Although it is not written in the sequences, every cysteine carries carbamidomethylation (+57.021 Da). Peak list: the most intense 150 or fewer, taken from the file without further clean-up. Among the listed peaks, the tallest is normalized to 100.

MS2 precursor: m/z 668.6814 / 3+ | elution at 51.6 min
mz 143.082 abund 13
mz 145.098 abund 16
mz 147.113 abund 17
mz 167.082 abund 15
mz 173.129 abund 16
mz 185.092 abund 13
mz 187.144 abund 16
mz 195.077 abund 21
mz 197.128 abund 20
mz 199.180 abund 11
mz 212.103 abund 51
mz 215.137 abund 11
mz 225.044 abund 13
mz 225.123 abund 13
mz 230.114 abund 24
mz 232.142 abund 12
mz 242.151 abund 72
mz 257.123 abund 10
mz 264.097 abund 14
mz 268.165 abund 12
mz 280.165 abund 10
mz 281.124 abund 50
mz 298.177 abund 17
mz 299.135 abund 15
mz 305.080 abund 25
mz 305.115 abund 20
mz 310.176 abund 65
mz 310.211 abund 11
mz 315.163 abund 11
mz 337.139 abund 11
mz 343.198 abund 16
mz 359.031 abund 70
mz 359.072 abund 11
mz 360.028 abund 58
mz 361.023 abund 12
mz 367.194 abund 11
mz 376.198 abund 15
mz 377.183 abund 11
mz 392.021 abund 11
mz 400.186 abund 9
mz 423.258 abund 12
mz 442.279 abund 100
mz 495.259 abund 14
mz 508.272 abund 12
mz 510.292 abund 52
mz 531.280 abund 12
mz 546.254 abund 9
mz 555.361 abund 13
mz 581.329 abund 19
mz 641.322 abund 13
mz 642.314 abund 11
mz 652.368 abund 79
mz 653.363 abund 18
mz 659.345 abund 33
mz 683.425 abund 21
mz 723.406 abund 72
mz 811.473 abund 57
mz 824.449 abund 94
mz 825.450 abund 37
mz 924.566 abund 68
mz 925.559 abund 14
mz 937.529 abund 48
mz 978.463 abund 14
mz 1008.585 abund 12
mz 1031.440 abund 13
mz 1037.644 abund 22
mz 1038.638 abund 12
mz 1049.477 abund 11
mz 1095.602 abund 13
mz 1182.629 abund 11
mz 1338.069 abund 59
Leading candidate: LQTSTQYSSALTAAASIYK - almost certain
Formula: C88H142N22O31 | Calculated mass: 2003.0211 Da | Error: +0.6 ppm | Explained intensity: 44% | Cleavages seen: 16 of 18 | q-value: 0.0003 | Protein: Mitochondrial carrier protein (SMACR_03708, A0A8S8ZW46) | Protein positions: 48-66 | Precursor neutral mass: 2003.022 Da | Order not shown by the fragments: L1-Q2, S4-T5
Assigned peaks:
y1 147.11
internal-AAS-H2O 212.10
b2-NH3 225.12
internal-AAS 230.11
b2 242.15
y2 310.18
b3 343.20
y3 423.26
y4 510.29
b5 531.28
y5 581.33
b6-H2O 641.32
b6-NH3 642.31
y6 652.37
b6 659.35
y7 723.41
y8 824.45
y8 isotope 825.45
y9 937.53
b9-H2O 978.46
y10 1008.59
b10-H2O 1049.48
y11 1095.60
y12 1182.63

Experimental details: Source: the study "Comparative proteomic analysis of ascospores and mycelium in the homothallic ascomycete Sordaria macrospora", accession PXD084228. Species of origin: Sordaria macrospora. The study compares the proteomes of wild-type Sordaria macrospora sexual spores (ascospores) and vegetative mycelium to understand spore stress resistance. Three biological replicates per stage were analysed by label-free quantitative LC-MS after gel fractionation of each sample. Recorded for this sample: genotype: wild type; medium: SWG medium. The protease here was trypsin. Mass spectrometer: Q Exactive HF. Fragmentation method: HCD.